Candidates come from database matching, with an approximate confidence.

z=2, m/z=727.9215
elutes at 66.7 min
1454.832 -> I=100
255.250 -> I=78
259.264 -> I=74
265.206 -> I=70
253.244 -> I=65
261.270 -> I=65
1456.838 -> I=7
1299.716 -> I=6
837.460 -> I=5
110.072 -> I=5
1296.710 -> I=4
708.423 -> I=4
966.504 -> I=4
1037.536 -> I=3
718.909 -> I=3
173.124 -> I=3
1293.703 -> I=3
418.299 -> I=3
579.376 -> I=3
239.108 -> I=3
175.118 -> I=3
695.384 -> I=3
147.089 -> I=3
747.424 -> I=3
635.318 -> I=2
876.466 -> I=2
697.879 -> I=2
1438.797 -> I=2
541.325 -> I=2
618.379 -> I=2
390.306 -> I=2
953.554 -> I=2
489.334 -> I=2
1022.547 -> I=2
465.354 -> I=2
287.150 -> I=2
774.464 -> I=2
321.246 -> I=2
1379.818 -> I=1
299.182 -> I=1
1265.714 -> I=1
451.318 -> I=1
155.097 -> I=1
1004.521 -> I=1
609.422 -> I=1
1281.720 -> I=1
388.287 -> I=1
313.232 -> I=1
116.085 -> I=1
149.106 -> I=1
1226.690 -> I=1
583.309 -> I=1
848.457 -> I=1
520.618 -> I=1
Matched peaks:
| m/z | ion |
|---|---|
| 451.318 | y(1) |
| 579.376 | y(2) |
| 708.423 | y(3) |
| 837.460 | y(4) |
| 966.504 | y(5) |
| 1037.536 | y(6) |
| 418.299 | b(1) |
| 489.334 | b(2) |
| 618.379 | b(3) |
| 747.424 | b(4) |
| 876.466 | b(5) |
| 1004.521 | b(6) |
| 390.306 | a(1) |
| 718.909 | precursor-H2O++ |
| 1454.832 | precursor |
Ranking:
  [TMTpro]-LAEEEQK[TMTpro], probable
Mods: a TMTpro tag on the N-terminus and a TMTpro tag on K7
Formula: C51[13C]14H109N11[15N]4O21
Calculated mass: 1453.8274 Da
Mass error: +0.8 ppm
Intensity explained: 24%
Precursor neutral mass: 1453.828 Da
Stretches of unproven order: none

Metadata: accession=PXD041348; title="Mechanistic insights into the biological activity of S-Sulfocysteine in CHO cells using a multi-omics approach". The analysed material came from Cricetulus griseus. The sample: run type: fraction series; strain: CHO-K1 GS; material: cells; extract: tryptic peptides, high pH reversed-phase fraction; fraction: fraction 2. Peptides were produced with trypsin as the protease. Acquisition was done on timsTOF Pro.